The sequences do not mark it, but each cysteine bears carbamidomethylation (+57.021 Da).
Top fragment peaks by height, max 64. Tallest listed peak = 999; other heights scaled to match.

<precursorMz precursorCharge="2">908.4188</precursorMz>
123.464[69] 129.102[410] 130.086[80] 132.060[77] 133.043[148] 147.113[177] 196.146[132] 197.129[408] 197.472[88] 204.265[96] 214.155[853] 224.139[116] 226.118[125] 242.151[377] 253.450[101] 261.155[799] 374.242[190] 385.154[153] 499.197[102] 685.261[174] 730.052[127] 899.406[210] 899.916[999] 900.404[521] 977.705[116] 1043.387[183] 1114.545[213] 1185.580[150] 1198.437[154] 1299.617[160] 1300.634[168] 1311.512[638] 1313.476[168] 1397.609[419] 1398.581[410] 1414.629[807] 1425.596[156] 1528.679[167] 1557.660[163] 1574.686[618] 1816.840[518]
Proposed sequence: QLCDNAGFDATNLLNK and a sodium ion in place of a proton (+21.982 Da), position not fixed by the fragments
Confidence in the match: 0.90
Observed mass: 1814.823 Da
Assignments: precursor-NH3^2+ at 899.92; a2 at 214.16; y2 at 261.16; b12-H2O at 1311.51; y14 at 1574.69; y13-NH3 at 1397.61; y1-H2O at 129.10; b2 at 242.15; y10 at 1114.55; precursor-H2O^2+ at 899.41; y3 at 374.24; b9 at 1043.39; y1 at 147.11; b6-NH3 at 685.26; y14-NH3 at 1557.66; y12 at 1299.62; b13-NH3 at 1425.60; b11-NH3 at 1198.44; b3-NH3 at 385.15; y11 at 1185.58; imm C(cam) at 133.04; b2-H2O at 224.14; b4-H2O at 499.20; y1-NH3 at 130.09

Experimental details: The study's record names Spodoptera frugiperda and Trichoplusia ni. Experimental condition: strain: High Five; material: cells; extract: tryptic peptides, high pH reversed-phase prefractionated; method: MaxQuant Andromeda peak list, HCD FTMS. The digesting enzyme was trypsin. Fragment peaks have been charge-reduced to 1+ wherever their charge could be determined.